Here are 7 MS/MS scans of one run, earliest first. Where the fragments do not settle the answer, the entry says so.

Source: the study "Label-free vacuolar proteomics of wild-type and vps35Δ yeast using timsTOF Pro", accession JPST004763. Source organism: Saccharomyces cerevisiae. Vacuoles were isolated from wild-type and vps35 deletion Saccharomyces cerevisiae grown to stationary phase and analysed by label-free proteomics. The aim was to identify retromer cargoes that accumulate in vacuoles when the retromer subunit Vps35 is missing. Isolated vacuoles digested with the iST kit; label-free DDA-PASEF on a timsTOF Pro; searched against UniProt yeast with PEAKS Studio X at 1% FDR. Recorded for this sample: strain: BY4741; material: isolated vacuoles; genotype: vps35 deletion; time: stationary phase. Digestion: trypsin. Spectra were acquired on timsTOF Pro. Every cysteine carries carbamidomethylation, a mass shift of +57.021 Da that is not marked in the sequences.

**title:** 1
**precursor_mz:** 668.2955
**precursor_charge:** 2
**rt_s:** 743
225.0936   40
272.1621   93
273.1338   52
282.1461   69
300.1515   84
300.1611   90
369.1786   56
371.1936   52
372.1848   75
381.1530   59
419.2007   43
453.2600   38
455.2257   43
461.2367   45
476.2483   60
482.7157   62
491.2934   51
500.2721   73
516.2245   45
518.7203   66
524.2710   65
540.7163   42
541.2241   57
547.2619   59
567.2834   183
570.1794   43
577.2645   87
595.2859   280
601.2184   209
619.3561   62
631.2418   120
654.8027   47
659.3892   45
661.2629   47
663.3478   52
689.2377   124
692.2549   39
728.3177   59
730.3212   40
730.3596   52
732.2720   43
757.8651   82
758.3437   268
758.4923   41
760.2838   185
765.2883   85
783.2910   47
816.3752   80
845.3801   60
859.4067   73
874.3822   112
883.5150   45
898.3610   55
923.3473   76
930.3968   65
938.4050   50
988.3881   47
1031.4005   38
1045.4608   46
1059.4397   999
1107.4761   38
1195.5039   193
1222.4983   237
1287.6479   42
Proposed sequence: unassigned

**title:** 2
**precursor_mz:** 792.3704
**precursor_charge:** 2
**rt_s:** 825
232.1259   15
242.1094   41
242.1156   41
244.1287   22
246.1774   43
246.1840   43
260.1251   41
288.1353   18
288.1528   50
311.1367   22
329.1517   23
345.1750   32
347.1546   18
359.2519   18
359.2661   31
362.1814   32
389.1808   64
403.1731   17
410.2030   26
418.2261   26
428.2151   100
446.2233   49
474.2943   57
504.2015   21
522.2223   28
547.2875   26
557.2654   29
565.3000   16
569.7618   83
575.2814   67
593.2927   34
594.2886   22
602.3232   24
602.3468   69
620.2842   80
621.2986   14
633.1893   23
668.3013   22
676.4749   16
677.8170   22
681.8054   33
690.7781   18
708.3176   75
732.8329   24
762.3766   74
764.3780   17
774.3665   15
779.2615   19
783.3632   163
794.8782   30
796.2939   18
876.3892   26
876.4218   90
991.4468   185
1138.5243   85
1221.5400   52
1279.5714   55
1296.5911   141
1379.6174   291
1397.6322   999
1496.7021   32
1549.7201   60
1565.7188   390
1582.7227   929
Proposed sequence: none found

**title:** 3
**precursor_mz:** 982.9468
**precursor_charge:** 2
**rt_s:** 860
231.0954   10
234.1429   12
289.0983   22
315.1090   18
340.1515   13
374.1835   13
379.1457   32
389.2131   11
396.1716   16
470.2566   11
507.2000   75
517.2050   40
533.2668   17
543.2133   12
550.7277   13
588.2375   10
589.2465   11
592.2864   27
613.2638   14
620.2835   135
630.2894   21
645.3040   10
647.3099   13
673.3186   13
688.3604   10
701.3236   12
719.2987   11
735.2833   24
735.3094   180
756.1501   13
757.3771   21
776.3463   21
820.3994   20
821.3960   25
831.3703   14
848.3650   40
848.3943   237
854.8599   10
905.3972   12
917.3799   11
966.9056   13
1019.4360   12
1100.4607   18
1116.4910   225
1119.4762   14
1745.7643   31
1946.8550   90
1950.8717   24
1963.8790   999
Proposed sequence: unidentified

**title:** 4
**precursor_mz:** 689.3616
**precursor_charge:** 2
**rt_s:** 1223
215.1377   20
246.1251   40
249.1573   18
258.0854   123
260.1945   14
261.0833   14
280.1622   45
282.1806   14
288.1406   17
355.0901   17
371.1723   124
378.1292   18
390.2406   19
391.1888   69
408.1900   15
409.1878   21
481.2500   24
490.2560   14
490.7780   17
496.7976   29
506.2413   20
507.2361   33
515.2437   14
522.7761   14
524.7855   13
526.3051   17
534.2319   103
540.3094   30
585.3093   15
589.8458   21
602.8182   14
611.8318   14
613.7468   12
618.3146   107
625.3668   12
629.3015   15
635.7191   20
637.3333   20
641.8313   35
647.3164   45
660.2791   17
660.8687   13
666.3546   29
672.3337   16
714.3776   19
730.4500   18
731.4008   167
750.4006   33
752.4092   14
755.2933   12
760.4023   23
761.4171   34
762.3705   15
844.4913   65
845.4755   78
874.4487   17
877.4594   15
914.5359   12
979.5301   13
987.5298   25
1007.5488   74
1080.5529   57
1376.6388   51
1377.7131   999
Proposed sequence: unknown

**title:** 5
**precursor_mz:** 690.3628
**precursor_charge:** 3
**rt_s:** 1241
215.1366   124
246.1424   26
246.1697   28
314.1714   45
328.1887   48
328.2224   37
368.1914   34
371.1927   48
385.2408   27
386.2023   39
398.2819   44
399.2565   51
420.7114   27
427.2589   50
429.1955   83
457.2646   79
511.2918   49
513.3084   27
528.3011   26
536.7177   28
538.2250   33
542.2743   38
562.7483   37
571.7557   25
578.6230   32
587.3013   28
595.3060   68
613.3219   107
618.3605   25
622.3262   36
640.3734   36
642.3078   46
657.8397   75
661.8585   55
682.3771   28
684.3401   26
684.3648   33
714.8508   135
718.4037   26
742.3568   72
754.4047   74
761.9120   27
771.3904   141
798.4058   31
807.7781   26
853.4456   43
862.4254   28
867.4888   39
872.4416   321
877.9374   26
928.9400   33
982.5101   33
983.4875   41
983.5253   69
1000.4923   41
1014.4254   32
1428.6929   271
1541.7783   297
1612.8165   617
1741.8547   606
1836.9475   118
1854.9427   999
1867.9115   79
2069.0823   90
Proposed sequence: unknown

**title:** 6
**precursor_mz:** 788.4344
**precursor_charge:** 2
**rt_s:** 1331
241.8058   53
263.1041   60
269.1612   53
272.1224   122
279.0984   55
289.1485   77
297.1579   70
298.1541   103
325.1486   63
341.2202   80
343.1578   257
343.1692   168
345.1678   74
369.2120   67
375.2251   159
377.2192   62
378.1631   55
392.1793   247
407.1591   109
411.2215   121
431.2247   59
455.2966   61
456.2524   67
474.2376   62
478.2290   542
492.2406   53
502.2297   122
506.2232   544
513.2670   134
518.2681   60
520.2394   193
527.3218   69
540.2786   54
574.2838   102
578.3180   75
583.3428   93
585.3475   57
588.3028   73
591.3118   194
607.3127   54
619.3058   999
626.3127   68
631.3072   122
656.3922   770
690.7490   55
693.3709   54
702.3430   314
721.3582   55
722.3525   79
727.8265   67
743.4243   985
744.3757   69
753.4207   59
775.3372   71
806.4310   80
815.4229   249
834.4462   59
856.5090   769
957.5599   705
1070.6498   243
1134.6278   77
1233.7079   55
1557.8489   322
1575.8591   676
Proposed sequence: DFSGIKILVNNNNK
Confidence: 25%
Ions assigned:
mz,ion
263.1041,b2
407.1591,b4
456.2524,y8-NH3^2
492.2406,a5
502.2297,b5-H2O
520.2394,b5
585.3475,y10^2
631.3072,b6-NH3
702.3430,y6
744.3757,b7-NH3
815.4229,y7
856.5090,b8-H2O

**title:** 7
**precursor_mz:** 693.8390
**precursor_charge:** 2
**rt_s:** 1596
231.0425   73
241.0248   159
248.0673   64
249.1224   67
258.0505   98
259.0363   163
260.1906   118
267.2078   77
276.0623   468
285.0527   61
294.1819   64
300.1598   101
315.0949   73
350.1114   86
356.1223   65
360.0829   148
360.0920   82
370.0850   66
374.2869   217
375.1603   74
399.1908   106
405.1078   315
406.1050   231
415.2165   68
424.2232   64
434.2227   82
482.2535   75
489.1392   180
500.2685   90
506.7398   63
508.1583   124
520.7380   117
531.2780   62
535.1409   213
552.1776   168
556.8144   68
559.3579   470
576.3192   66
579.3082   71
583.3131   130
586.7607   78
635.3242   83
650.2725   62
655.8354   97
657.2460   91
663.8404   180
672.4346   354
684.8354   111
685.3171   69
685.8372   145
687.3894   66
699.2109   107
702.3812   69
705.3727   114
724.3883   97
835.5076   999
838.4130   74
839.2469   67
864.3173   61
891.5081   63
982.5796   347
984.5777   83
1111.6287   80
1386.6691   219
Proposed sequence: no peptide assigned